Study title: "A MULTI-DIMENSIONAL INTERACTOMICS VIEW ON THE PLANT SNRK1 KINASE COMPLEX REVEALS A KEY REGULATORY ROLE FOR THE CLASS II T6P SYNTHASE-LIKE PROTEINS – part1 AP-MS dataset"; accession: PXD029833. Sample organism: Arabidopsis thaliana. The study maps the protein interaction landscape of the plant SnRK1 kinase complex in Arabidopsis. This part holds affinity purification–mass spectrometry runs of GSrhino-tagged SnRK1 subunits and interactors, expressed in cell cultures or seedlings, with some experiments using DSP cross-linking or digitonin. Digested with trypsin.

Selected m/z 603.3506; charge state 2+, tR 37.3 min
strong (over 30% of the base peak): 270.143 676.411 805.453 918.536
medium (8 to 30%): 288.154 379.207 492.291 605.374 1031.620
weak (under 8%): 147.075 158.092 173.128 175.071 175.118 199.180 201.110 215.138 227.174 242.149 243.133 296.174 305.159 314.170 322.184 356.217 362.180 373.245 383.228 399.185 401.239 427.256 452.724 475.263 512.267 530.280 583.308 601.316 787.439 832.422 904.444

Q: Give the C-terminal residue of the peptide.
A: Residue: arginine (R).

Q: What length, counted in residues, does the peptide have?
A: Length: 11 residues.

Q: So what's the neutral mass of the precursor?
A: With 1.00728 as the proton mass, (m/z − 1.00728) × 2 = 1204.687 Da.

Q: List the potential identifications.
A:
1. SSLLEALLGFR 99%

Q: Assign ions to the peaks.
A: 147.08 [a2] | 158.09 [y1-NH3] | 175.07 [b2] | 175.12 [y1] | 199.18 [int. LL-CO] | 215.14 [int. LE-CO] | 227.17 [int. LL] | 243.13 [int. LE] | 270.14 [b3-H2O] | 288.15 [b3] | 305.16 [y2-NH3] | 314.17 [int. LEA] | 322.18 [y2] | 356.22 [int. LLE] | 362.18 [y3-NH3] | 373.25 [a4] | 379.21 [y3] | 383.23 [b4-H2O] | 401.24 [b4] | 427.26 [int. LLEA] | 475.26 [y4-NH3] | 492.29 [y4] | 512.27 [b5-H2O] | 530.28 [b5] | 583.31 [b6-H2O] | 601.32 [b6] | 605.37 [y5] | 676.41 [y6] | 787.44 [y7-H2O] | 805.45 [y7] | 918.54 [y8] | 1031.62 [y9]

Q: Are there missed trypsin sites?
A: None present.